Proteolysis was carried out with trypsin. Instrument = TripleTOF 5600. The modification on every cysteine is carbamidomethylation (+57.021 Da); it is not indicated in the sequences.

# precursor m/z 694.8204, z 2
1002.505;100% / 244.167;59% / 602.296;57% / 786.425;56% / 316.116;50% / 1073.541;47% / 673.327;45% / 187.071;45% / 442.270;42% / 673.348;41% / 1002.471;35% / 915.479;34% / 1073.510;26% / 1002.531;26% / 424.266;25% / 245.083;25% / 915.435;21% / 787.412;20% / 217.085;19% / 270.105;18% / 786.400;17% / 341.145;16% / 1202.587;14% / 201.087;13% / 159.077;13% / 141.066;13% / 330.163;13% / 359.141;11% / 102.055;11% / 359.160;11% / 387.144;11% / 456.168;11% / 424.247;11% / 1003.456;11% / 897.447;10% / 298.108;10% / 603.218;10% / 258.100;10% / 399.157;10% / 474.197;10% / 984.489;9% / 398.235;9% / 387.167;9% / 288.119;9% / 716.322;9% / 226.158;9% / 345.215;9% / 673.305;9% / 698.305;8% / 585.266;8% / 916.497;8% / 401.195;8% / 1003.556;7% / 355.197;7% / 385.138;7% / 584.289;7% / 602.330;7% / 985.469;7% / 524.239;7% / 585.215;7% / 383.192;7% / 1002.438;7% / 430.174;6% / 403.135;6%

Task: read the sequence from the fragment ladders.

The neutral mass calculated from the precursor m/z 694.8204 and charge 2+ is 1387.626 Da.

y ladder, starting at 19.018 for water plus a proton, read from the C-terminus:
y2 244.167: +225.149 = perhaps K + P (order unknown)
y3 345.215: +101.048 = T
y4 442.270: +97.055 = P
y5 602.296: +160.026 = C(+57.02)
y6 673.327: +71.031 = A
y7 786.425: +113.098 = L/I
y8 915.479: +129.054 = E
y9 1002.505: +87.026 = S
y10 1073.541: +71.036 = A
y11 1202.587: +129.046 = E
Last y -> MH+ (whole peptide): 186.05 = perhaps A + D, or E + G (order unknown)

Stepping through the b ions from the N-terminus, beginning from a proton (1.007):
b? 187.071: +186.064 = perhaps W, or A + D, or E + G (order unknown)
b? 316.116: +129.045 = E
b? 387.144: +71.028 = A
b? 603.218: +216.074 = perhaps D + T, or E + S (order unknown)

These singly charged ions give only part of the sequence: (186.064 Da)EASELACPT(225.149 Da). L is written for L/I.

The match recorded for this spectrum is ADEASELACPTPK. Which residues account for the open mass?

Gap 186.064 -> AD (186.064)
Gap 225.149 -> PK (225.148)
The peptide's calculated mass is 1387.629 Da.

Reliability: 99%
What each peak is: 244.167 y2, 345.215 y3, 442.270 y4, 602.296 y5, 673.327 y6, 786.425 y7, 915.479 y8, 1002.505 y9, 1073.541 y10, 1202.587 y11, 187.071 b2, 316.116 b3, 387.144 b4, 603.218 b6, 716.322 b7, 226.158 y2-H2O, 424.247 y4-H2O, 584.289 y5-H2O, 585.266 y5-NH3, 897.447 y8-H2O, 984.489 y9-H2O, 985.469 y9-NH3, 298.108 b3-H2O, 456.168 b5-H2O, 585.215 b6-H2O, 698.305 b7-H2O, 159.077 a2, 288.119 a3, 359.160 a4, 201.087 internal EA, 217.085 internal SE, 359.141 internal CPT, 102.055 imm(E)